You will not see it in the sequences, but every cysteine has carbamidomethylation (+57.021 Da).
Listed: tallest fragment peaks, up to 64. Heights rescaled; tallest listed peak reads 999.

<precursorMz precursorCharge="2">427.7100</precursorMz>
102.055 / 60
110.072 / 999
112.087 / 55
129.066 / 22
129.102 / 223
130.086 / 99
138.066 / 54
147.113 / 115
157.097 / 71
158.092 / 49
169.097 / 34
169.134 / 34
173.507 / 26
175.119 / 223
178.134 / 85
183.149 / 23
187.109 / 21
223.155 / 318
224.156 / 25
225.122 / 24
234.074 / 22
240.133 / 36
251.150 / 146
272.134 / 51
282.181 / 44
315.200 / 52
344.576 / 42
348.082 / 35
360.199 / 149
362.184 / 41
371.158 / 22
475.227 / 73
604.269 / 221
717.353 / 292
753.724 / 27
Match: HLEDANR, probability 0.99
Chemical formula: C34H55N13O13
Theoretical neutral mass: 853.4042 Da
Error: +1.4 ppm
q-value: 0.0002
Observed mass: 853.405 Da
Ion assignments:
m/z 102.055: imm. E
m/z 110.072: imm. H
m/z 112.087: imm. R-NH3
m/z 158.092: y1-NH3
m/z 175.119: y1
m/z 223.155: a2
m/z 251.150: b2
m/z 272.134: y2-NH3
m/z 360.199: y3
m/z 362.184: b3-H2O
m/z 475.227: y4
m/z 604.269: y5
m/z 717.353: y6

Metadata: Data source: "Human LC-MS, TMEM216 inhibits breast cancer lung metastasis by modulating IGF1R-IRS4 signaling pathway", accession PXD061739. Source species: Homo sapiens. Anti-Flag affinity purification from Flag-TMEM216 293FT cell extracts, SDS-PAGE with Coomassie staining, band excision, trypsin digestion, nanoLC-MS/MS on Q Exactive, MASCOT search. Recorded for this sample: strain: 293FT; material: cells; genotype: Flag-TMEM216 expression; treatment: Flag pull-down, bait TMEM216; extract: anti-Flag affinity eluate, SDS-PAGE gel band. The digestion used trypsin. Spectra from Q Exactive, fragmentation method HCD.